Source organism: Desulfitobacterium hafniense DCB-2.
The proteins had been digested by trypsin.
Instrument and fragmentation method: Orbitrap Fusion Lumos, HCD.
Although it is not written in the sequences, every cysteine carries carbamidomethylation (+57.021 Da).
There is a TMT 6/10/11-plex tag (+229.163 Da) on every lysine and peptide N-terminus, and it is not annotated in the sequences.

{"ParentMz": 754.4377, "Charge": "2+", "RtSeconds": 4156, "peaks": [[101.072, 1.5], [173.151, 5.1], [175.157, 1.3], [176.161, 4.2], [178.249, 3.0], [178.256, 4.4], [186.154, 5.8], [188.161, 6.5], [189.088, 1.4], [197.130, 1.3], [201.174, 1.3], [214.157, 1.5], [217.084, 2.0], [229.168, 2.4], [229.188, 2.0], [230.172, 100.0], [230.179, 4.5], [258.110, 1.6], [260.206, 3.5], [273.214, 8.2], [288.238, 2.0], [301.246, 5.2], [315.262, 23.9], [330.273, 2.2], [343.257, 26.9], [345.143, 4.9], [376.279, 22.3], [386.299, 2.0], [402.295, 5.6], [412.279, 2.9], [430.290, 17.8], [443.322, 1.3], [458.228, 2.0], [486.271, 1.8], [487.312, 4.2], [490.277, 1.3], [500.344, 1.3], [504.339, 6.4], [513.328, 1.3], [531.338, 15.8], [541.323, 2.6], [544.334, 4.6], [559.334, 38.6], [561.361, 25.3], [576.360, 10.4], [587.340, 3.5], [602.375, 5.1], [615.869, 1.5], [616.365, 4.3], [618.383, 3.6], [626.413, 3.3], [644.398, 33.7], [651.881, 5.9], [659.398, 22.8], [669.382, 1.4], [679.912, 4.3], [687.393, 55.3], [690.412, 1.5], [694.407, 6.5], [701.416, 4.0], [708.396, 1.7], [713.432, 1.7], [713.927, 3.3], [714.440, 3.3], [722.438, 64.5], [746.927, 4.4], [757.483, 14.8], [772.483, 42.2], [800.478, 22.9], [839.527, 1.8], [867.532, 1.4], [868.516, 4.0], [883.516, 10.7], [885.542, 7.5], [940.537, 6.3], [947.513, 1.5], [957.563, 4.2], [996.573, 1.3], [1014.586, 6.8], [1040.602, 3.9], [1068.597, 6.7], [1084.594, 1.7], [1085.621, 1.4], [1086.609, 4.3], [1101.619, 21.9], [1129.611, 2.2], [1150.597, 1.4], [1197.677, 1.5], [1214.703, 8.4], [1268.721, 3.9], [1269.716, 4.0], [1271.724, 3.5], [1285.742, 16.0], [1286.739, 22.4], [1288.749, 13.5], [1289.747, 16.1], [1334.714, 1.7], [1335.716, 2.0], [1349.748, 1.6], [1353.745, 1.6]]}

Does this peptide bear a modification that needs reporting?
Yes, it bears oxidation on M6.

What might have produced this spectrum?
LSEQIM[Oxidation]GQK
Confidence: 99%

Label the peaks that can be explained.
101.07 Q immonium; 230.17 whole tag; 315.26 a1+; 343.26 b1+; 345.14 internal SEQ; 376.28 y1+; 402.30 a2+; 412.28 b2-H2O+; 430.29 b2+; 458.23 internal SEQI; 487.31 y2-NH3+; 504.34 y2+; 531.34 a3+; 541.32 b3-H2O+; 544.33 y3-NH3+; 559.33 b3+; 561.36 y3+; 644.40 y4-CH4SO+; 659.40 a4+; 669.38 b4-H2O+; 687.39 b4+; 708.40 y4+; 722.44 prec-CH4SO++; 757.48 y5-CH4SO+; 772.48 a5+; 800.48 b5+; 883.52 b6-CH4SO+; 885.54 y6-CH4SO+; 940.54 b7-CH4SO+; 947.51 b6+; 1014.59 y7-CH4SO+; 1068.60 b8-CH4SO+; 1101.62 y8-CH4SO+